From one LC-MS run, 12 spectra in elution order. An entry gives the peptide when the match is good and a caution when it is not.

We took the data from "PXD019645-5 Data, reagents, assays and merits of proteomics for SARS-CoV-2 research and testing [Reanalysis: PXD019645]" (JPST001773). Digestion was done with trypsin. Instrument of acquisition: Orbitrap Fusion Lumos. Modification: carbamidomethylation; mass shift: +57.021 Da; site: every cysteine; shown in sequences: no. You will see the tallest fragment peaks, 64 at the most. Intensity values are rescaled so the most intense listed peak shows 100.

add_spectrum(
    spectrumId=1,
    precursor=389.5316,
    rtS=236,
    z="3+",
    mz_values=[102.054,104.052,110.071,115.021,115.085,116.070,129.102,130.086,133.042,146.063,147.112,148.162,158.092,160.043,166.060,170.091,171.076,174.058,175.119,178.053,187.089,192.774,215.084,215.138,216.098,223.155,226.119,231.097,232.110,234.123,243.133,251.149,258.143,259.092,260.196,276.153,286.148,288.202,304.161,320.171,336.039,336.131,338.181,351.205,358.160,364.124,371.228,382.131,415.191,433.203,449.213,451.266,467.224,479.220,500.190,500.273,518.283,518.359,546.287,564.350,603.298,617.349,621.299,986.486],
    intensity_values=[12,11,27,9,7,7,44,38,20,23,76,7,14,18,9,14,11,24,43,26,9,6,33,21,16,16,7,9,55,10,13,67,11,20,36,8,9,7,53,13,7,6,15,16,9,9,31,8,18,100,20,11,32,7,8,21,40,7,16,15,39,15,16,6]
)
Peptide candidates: {"ERYATLEER": "99%"}
Calculated mass: 1165.5728 Da
Bond coverage: 6 of 8
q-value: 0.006
Residues the ladder does not order: E1-R2, A4-T5
Fragment matches: 102.054 -> a1, 158.092 -> y1-NH3, 175.119 -> y1, 286.148 -> b2, 304.161 -> y2, 415.191 -> y3-H2O, 433.203 -> y3, 449.213 -> b3, 546.287 -> y4, 621.299 -> b5

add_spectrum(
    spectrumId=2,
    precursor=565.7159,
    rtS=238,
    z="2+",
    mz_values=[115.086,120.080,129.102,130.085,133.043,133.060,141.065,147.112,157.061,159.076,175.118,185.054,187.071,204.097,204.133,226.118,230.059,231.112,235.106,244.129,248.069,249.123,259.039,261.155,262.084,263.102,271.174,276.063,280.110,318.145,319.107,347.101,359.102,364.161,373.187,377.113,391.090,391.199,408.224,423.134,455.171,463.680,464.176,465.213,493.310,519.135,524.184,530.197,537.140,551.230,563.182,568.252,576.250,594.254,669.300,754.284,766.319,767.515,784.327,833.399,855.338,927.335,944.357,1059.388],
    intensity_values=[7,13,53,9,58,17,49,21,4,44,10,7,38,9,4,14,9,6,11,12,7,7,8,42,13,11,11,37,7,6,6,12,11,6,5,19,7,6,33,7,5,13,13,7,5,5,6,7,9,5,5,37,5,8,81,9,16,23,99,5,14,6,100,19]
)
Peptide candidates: {"ADCDTCFNK": "99%"}
Calculated mass: 1129.4168 Da
Bond coverage: 8 of 8
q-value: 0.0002
Residues the ladder does not order: none
Fragment matches: 120.080 -> F immonium, 129.102 -> y1-H2O, 130.085 -> y1-NH3, 133.043 -> C(cam) immonium, 147.112 -> y1, 159.076 -> a2, 187.071 -> b2, 244.129 -> y2-NH3, 248.069 -> int. DC-CO, 261.155 -> y2, 262.084 -> int. TC, 276.063 -> int. DC, 319.107 -> a3, 347.101 -> b3, 359.102 -> int. CDT-H2O, 377.113 -> int. CDT, 391.090 -> int. DCD, 391.199 -> y3-NH3, 408.224 -> y3, 463.680 -> y7-H2O(2+), 530.197 -> y8(2+), 537.140 -> int. CDTC, 551.230 -> y4-NH3, 568.252 -> y4, 669.300 -> y5, 766.319 -> y6-H2O, 784.327 -> y6, 927.335 -> y7-NH3, 944.357 -> y7, 1059.388 -> y8

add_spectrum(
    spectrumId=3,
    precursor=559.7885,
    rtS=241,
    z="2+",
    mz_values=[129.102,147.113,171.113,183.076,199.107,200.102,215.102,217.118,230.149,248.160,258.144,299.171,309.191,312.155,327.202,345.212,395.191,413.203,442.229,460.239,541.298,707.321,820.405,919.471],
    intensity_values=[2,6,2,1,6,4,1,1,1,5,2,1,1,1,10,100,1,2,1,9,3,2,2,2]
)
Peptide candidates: {"AQVISTEENK": "90%"}
Calculated mass: 1117.5615 Da
Bond coverage: 4 of 9
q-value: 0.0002
Residues the ladder does not order: A1-Q2, S5-N9
Fragment matches: 129.102 -> y1-H2O, 147.113 -> y1, 183.076 -> b2-NH3, 200.102 -> b2, 299.171 -> b3, 460.239 -> y8(2+), 707.321 -> y6, 820.405 -> y7, 919.471 -> y8

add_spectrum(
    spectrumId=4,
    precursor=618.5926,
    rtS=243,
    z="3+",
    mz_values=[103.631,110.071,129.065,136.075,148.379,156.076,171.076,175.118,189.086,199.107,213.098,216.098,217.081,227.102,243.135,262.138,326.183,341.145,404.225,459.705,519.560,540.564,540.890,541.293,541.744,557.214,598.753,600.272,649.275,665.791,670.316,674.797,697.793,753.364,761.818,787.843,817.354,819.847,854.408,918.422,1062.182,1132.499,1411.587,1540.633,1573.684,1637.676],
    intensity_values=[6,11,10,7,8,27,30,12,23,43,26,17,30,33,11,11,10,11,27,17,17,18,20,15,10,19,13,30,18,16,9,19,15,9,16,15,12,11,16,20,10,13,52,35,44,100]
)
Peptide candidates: {"TDPENTDYTM[+15.9949]EHGATR": "99%"}
Calculated mass: 1852.7534 Da
Bond coverage: 11 of 15
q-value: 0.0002
Residues the ladder does not order: T1-D2, D7-Y8, G13-T15
Fragment matches: 110.071 -> H immonium, 129.065 -> int. GA, 136.075 -> Y immonium, 175.118 -> y1, 189.086 -> a2, 199.107 -> int. PE-CO, 216.098 -> int. NT, 217.081 -> b2, 227.102 -> int. PE, 262.138 -> y5-H2O(2+), 341.145 -> int. PEN, 404.225 -> y4, 459.705 -> y8(2+), 541.293 -> y5, 557.214 -> b5, 598.753 -> y10(2+), 649.275 -> y11(2+), 670.316 -> y6, 697.793 -> y12-NH3(2+), 753.364 -> y7-CH4SO, 761.818 -> y13-H2O(2+), 817.354 -> y7, 854.408 -> y8-CH4SO, 918.422 -> y8, 1132.499 -> y10-CH4SO, 1411.587 -> y12, 1540.633 -> y13, 1573.684 -> y14-CH4SO, 1637.676 -> y14

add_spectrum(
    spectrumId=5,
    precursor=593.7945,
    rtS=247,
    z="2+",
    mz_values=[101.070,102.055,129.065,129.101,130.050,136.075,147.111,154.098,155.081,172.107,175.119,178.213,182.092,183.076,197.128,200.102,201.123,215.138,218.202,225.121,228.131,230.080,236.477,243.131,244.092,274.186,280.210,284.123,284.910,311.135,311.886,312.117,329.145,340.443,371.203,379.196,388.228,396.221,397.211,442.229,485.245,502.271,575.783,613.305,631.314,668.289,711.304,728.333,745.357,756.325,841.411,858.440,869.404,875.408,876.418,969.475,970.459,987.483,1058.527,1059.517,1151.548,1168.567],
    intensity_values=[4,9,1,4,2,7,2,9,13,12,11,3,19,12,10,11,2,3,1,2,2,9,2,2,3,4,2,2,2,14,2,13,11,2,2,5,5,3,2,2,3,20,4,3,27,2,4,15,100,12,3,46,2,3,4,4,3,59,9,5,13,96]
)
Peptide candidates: {"QAEINENNVR": "99%"}
Calculated mass: 1185.5738 Da
Bond coverage: 9 of 9
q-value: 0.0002
Residues the ladder does not order: none
Fragment matches: 101.070 -> a1, 102.055 -> E immonium, 172.107 -> a2, 175.119 -> y1, 182.092 -> b2-H2O, 183.076 -> b2-NH3, 200.102 -> b2, 215.138 -> int. EI-CO, 225.121 -> int. EI-H2O, 243.131 -> int. EI, 244.092 -> int. NE, 274.186 -> y2, 311.135 -> b3-H2O, 312.117 -> b3-NH3, 329.145 -> b3, 371.203 -> y3-NH3, 388.228 -> y3, 442.229 -> b4, 485.245 -> y4-NH3, 502.271 -> y4, 613.305 -> y5-H2O, 631.314 -> y5, 668.289 -> b6-NH3, 728.333 -> y6-NH3, 745.357 -> y6, 841.411 -> y7-NH3, 858.440 -> y7, 969.475 -> y8-H2O, 970.459 -> y8-NH3, 987.483 -> y8, 1058.527 -> y9

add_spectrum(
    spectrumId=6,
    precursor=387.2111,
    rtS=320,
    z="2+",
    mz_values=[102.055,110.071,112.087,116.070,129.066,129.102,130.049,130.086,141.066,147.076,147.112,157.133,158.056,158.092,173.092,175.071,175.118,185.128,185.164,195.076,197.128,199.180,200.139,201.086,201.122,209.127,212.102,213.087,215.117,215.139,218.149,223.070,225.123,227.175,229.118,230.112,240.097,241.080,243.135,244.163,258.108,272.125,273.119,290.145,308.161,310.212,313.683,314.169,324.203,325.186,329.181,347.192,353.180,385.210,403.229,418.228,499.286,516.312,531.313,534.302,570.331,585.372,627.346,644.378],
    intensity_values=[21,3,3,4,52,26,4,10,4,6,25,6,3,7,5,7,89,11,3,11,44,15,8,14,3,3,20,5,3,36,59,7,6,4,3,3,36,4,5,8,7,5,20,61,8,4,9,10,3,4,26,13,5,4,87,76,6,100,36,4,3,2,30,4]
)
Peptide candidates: {"EAGLDLR": "55%", "EAGLLDR": "35%"}
Fragment matches (top candidate): 102.055 -> a1, 112.087 -> R-NH3 immonium, 158.092 -> y1-NH3, 173.092 -> a2, 175.118 -> y1, 201.086 -> b2, 230.112 -> a3, 240.097 -> b3-H2O, 258.108 -> b3, 313.683 -> y6-H2O(2+), 353.180 -> b4-H2O, 403.229 -> y3, 499.286 -> y4-NH3, 516.312 -> y4, 627.346 -> y6-NH3

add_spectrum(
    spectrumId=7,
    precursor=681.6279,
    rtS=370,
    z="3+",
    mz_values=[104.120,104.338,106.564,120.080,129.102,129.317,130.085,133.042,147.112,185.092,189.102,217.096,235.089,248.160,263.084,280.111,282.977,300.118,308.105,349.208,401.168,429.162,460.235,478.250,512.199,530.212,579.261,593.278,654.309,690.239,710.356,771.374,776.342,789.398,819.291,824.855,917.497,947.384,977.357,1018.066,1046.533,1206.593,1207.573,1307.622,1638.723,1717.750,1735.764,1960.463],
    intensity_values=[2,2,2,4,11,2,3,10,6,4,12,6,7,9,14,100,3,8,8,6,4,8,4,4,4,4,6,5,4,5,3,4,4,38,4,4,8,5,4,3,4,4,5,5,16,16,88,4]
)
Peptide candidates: {"CFPSDETCEKPVDETTK": "99%"}
Calculated mass: 2041.8609 Da
Bond coverage: 12 of 16
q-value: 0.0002
Residues the ladder does not order: C1-F2, D5-E6, T7-C8, P11-V12
Fragment matches: 120.080 -> F immonium, 129.102 -> y1-H2O, 130.085 -> y1-NH3, 133.042 -> a1, 147.112 -> y1, 185.092 -> int. PS, 248.160 -> y2, 280.111 -> a2, 300.118 -> int. PSD, 308.105 -> b2, 349.208 -> y3, 429.162 -> int. PSDE, 460.235 -> y4-H2O, 478.250 -> y4, 530.212 -> int. PSDET, 579.261 -> y15(3+), 593.278 -> y5, 654.309 -> y11(2+), 690.239 -> int. PSDETC, 776.342 -> y13(2+), 789.398 -> y7, 819.291 -> b7-H2O, 917.497 -> y8, 1046.533 -> y9, 1307.622 -> y11, 1638.723 -> y14, 1717.750 -> y15-H2O, 1735.764 -> y15

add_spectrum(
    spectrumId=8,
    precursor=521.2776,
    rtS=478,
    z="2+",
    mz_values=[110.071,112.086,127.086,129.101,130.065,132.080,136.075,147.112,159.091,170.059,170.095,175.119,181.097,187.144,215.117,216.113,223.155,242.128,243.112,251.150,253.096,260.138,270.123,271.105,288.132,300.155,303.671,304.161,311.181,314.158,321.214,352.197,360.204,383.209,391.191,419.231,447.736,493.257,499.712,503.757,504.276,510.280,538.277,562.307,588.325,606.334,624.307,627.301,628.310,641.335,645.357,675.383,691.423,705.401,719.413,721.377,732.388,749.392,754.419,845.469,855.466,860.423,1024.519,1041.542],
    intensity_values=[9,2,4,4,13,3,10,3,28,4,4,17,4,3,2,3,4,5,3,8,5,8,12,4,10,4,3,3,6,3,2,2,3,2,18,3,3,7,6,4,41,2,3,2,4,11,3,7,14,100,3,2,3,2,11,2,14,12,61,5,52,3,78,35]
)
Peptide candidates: {"WTLHLSER": "99%"}
Calculated mass: 1040.5403 Da
Bond coverage: 7 of 7
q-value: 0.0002
Residues the ladder does not order: none
Fragment matches: 110.071 -> H immonium, 112.086 -> R-NH3 immonium, 159.091 -> W immonium, 175.119 -> y1, 223.155 -> int. LH-CO, 251.150 -> int. LH, 260.138 -> a2, 270.123 -> b2-H2O, 288.132 -> b2, 304.161 -> y2, 352.197 -> int. TLH, 383.209 -> b3-H2O, 391.191 -> y3, 419.231 -> y7-H2O(2+), 504.276 -> y4, 510.280 -> a4, 538.277 -> b4, 624.307 -> y5-NH3, 641.335 -> y5, 754.419 -> y6, 855.466 -> y7, 1041.542 -> parent

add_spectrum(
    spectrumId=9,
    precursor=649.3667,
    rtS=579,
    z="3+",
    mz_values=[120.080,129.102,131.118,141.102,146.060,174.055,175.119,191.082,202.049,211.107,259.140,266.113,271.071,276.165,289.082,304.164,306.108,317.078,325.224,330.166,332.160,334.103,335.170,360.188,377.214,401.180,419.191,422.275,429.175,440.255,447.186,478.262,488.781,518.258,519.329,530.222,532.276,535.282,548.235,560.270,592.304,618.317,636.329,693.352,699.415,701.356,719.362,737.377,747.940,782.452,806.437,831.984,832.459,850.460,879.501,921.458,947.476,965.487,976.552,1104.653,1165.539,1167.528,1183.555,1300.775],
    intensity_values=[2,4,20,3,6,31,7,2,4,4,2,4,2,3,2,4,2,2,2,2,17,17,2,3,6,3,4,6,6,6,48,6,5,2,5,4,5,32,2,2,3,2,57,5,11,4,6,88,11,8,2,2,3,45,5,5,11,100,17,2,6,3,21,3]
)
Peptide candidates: {"EGPPAPPPVKPPPSPVNIR": "90%"}
Calculated mass: 1945.0785 Da
Bond coverage: 9 of 18
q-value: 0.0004
Residues the ladder does not order: E1-P3, P4-A5, P8-V9, P13-I18
Fragment matches: 175.119 -> y1, 266.113 -> b3-H2O, 440.255 -> y8(2+), 488.781 -> y9(2+), 699.415 -> y13(2+), 747.940 -> y14(2+), 782.452 -> y7, 831.984 -> y16(2+), 879.501 -> y8, 976.552 -> y9, 1104.653 -> y10, 1300.775 -> y12

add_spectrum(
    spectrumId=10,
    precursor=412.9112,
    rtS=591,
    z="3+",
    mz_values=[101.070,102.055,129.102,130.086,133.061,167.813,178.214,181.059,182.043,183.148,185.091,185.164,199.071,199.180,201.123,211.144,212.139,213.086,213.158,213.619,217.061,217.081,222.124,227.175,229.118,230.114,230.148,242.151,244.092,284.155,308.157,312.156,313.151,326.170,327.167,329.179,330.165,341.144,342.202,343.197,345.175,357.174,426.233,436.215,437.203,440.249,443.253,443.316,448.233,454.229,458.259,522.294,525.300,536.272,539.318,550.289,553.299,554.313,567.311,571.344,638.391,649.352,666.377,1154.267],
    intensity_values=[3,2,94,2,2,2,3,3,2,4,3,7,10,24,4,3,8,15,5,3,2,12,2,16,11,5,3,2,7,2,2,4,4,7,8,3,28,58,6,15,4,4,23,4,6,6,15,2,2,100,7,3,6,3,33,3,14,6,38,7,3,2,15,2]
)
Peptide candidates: {"SILVTGVIYGSK": "90%"}
Calculated mass: 1235.7125 Da
Bond coverage: 4 of 11
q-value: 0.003
Residues the ladder does not order: S1-I2, L3-G6, Y9-K12
Fragment matches: 129.102 -> y1-H2O, 130.086 -> y1-NH3, 201.123 -> b2, 284.155 -> y5(2+), 436.215 -> y4-H2O, 437.203 -> y4-NH3, 454.229 -> y4, 550.289 -> y5-NH3, 567.311 -> y5, 571.344 -> b6, 649.352 -> y6-NH3, 666.377 -> y6

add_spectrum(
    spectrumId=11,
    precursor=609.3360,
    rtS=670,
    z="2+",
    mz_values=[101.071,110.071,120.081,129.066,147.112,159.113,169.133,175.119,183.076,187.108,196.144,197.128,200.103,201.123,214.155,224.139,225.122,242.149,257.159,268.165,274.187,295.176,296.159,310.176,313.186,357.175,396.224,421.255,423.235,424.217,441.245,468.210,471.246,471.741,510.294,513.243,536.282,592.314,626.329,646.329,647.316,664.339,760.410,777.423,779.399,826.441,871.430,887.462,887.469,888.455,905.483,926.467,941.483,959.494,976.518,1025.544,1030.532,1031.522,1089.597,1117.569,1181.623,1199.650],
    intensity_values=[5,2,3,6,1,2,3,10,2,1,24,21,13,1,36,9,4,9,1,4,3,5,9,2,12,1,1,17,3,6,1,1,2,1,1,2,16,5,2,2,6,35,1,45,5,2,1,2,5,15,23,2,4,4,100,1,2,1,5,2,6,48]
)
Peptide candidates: {"QIAQLQDFVR": "99%"}
Calculated mass: 1216.6564 Da
Bond coverage: 9 of 9
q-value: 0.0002
Residues the ladder does not order: none
Fragment matches: 101.071 -> a1, 120.081 -> F immonium, 175.119 -> y1, 200.103 -> int. AQ, 214.155 -> a2, 224.139 -> b2-H2O, 225.122 -> b2-NH3, 242.149 -> b2, 257.159 -> y2-NH3, 274.187 -> y2, 295.176 -> b3-H2O, 296.159 -> b3-NH3, 313.186 -> b3, 357.175 -> int. LQD, 421.255 -> y3, 423.235 -> b4-H2O, 424.217 -> b4-NH3, 441.245 -> b4, 536.282 -> y4, 646.329 -> y5-H2O, 647.316 -> y5-NH3, 664.339 -> y5, 777.423 -> y6, 779.399 -> b7-H2O, 887.469 -> y7-H2O, 888.455 -> y7-NH3, 905.483 -> y7, 926.467 -> b8-H2O, 959.494 -> y8-NH3, 976.518 -> y8, 1025.544 -> b9-H2O, 1089.597 -> y9

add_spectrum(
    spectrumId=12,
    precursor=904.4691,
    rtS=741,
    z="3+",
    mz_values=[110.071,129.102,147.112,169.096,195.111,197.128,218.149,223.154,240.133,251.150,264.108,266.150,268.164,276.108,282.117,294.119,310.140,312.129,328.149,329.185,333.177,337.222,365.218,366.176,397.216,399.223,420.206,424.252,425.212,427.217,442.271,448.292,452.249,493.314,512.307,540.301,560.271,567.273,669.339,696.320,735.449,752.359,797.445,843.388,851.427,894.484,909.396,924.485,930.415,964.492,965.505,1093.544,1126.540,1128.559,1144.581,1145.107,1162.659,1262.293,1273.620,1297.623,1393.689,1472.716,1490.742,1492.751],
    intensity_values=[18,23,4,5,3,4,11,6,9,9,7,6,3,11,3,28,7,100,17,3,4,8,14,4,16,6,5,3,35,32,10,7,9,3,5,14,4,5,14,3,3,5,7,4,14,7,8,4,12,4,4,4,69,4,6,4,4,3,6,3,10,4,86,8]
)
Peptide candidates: {"SSHLPTEVIEKPPAVPVSFEFSDAK": "99%"}
Calculated mass: 2710.3854 Da
Bond coverage: 17 of 24
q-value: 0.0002
Residues the ladder does not order: S1-H3, P5-E7, P13-V15, P16-V17
Fragment matches: 110.071 -> H immonium, 129.102 -> y1-H2O, 147.112 -> y1, 169.096 -> int. PA, 195.111 -> int. PP, 197.128 -> int. VP, 218.149 -> y2, 223.154 -> int. HL-CO, 251.150 -> int. HL, 266.150 -> int. PPA, 268.164 -> int. PAV, 294.119 -> b3-H2O, 310.140 -> int. PTE-H2O, 312.129 -> b3, 328.149 -> int. PTE, 333.177 -> y3, 365.218 -> int. PPAV, 397.216 -> a4, 420.206 -> y4, 425.212 -> b4, 427.217 -> int. PTEV, 452.249 -> int. EKPP, 540.301 -> int. PTEVI, 560.271 -> int. PVSFE, 567.273 -> y5, 669.339 -> int. PTEVIE, 696.320 -> y6, 752.359 -> b7, 843.388 -> y7, 851.427 -> b8, 930.415 -> y8, 964.492 -> b9, 1093.544 -> b10, 1126.540 -> y10, 1393.689 -> y13, 1472.716 -> y14-H2O, 1490.742 -> y14